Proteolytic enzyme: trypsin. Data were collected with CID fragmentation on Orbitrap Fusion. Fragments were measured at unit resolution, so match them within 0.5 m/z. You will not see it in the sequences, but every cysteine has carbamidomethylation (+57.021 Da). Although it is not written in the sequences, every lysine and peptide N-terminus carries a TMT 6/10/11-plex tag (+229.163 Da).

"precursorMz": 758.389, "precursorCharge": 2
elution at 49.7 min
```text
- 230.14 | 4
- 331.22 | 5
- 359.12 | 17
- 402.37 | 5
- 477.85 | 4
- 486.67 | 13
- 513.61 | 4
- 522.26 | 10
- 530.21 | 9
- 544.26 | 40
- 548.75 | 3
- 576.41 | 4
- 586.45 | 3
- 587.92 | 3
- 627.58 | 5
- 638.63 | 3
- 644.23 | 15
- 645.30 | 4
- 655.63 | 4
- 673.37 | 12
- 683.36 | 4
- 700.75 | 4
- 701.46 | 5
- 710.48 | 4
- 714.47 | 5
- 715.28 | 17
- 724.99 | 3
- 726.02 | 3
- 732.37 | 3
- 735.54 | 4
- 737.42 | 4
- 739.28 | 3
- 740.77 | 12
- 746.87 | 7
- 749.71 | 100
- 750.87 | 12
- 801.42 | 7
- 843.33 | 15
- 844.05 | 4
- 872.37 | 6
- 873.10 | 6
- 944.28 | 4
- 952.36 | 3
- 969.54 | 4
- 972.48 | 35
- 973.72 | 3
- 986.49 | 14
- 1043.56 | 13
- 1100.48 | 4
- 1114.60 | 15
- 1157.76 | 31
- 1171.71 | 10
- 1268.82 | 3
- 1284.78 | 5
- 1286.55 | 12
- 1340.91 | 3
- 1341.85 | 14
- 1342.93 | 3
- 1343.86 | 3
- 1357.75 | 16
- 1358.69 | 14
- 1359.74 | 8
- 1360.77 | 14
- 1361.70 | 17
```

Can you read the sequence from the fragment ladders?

Neutral precursor mass: 1514.763 Da, from m/z 758.389 at charge 2+.

y ladder from the C-terminus, baseline water + proton = 19.018:
y? 402.37: +383.35 = a stretch that the mass alone does not identify
y? 544.26: +141.89 = tentatively A + A
y? 673.37: +129.11 = E
y? 801.42: +128.05 = Q
y? 872.37: +70.95 = A
y? 986.49: +114.12 = N
y? 1100.48: +113.99 = N
y? 1157.76: +57.28 = G
From the final y ion to the full peptide (MH+): 358.01 = E with the terminal +229.16

b series, read from the N-terminus, starting from a proton (1.007):
b1 359.12: +358.11 = E with the terminal +229.16
b3 530.21: +171.09 = a gap consistent with G + N
b4 644.23: +114.02 = N
b5 715.28: +71.05 = A
b6 843.33: +128.05 = Q
b7 972.48: +129.15 = E
b8 1043.56: +71.08 = A
b9 1114.60: +71.04 = A
b10 1171.71: +57.11 = G
b11 1284.78: +113.07 = L/I
b12 1341.85: +57.07 = G
From the last b ion to the whole peptide (MH+ - H2O): 155.91 = R

The matching peptide is EGNNAQEAAGLGR; 1514.764 Da is its calculated mass. The ladders do not distinguish L from I.

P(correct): 99%
Peak annotations: 402.37 (y4) | 544.26 (y6) | 673.37 (y7) | 801.42 (y8) | 872.37 (y9) | 986.49 (y10) | 1100.48 (y11) | 1157.76 (y12) | 359.12 (b1) | 530.21 (b3) | 644.23 (b4) | 715.28 (b5) | 843.33 (b6) | 972.48 (b7) | 1043.56 (b8) | 1114.60 (b9) | 1171.71 (b10) | 1284.78 (b11) | 1341.85 (b12) | 969.54 (y10-NH3) | 331.22 (a1) | 749.71 (prec-H2O++) | 645.30 (b4 13C) | 1342.93 (b12 13C)